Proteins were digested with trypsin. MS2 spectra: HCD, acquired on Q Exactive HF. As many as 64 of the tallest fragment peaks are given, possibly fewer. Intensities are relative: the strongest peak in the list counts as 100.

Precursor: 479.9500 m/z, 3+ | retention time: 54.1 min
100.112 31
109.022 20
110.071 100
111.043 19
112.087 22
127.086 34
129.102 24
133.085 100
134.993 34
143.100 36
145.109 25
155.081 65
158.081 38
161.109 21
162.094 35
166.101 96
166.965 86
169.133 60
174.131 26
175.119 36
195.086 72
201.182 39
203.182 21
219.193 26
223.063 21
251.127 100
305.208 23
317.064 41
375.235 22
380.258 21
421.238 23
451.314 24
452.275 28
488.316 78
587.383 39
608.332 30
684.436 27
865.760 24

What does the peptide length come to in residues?
Length: 11 residues.

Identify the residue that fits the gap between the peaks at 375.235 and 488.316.
The separation is 113.081, consistent with leucine or isoleucine (L/I) at residue mass 113.084.

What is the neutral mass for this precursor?
1436.828 Da [(m/z − 1.00728) × 3].

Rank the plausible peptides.
(itraq8)-FSSAGPVLSIR
Chance of being right: 99%

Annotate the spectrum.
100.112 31 unknown
109.022 20 unknown
110.071 100 unknown
111.043 19 unknown
112.087 22 immonium R-NH3
127.086 34 unknown
129.102 24 unknown
133.085 100 unknown
134.993 34 unknown
143.100 36 unknown
145.109 25 unknown
155.081 65 unknown
158.081 38 unknown
161.109 21 unknown
162.094 35 unknown
166.101 96 unknown
166.965 86 unknown
169.133 60 unknown
174.131 26 unknown
175.119 36 y1+
195.086 72 unknown
201.182 39 unknown
203.182 21 unknown
219.193 26 unknown
223.063 21 unknown
251.127 100 unknown
305.208 23 intact tag
317.064 41 unknown
375.235 22 y3+
380.258 21 unknown
421.238 23 unknown
451.314 24 unknown
452.275 28 b1+
488.316 78 y4+
587.383 39 y5+
608.332 30 b3-H2O+
684.436 27 y6+
865.760 24 unknown